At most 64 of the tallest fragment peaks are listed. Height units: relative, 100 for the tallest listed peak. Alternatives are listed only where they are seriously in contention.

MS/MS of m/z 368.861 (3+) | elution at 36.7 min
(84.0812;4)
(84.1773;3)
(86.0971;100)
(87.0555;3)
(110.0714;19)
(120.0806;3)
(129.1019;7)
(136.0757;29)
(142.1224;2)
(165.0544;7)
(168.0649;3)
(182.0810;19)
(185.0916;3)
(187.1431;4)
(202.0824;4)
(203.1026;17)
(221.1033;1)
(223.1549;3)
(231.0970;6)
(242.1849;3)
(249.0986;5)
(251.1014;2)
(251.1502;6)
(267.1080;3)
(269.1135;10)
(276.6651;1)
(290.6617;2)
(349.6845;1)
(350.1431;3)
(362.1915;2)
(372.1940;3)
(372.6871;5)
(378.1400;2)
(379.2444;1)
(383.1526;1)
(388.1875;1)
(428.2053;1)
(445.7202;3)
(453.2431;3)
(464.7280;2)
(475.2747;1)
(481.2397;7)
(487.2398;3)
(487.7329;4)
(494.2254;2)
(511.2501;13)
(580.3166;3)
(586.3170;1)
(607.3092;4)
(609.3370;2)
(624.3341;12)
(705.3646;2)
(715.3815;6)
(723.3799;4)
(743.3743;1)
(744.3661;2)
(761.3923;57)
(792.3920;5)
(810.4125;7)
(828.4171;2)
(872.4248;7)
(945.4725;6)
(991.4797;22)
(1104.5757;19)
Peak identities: immonium K-NH3 (84.0812) | immonium L/I (86.0971) | immonium N (87.0555) | immonium H (110.0714) | immonium Y (136.0757) | y1 (182.0810) | a2 (187.1431) | int. NS (202.0824) | int. TE-CO (203.1026) | int. HL-CO (223.1549) | int. TE (231.0970) | int. LK (242.1849) | int. EH-H2O (249.0986) | y2-H2O (251.1014) | int. HL (251.1502) | int. EH (267.1080) | y2 (269.1135) | y6-H2O(2+) (372.1940) | y6-NH3(2+) (372.6871) | int. HLK (379.2444) | y3 (383.1526) | y7(2+) (445.7202) | b8-H2O(2+) (453.2431) | b4 (481.2397) | y8-H2O(2+) (487.2398) | y8-NH3(2+) (487.7329) | y4-NH3 (494.2254) | y4 (511.2501) | y5-NH3 (607.3092) | y5 (624.3341) | y6-NH3 (744.3661) | y6 (761.3923) | y7-H2O (872.4248) | y8 (991.4797)
Best candidate: LTEHLKNSY (near certain)
Elemental formula: C49H77N13O16; Theoretical neutral mass: 1103.5611 Da; Matched intensity: 79%; Protein match: AF4/FMR2 family member 4 (AFF4, Q9UHB7); Protein positions: 1028-1036; Precursor neutral mass: 1103.561 Da

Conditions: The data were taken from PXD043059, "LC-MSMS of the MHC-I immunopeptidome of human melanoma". Sample from Homo sapiens. The sample: extract: MHC class I immunoprecipitated peptides. Protease digestion: not performed. The instrument was orbitrap.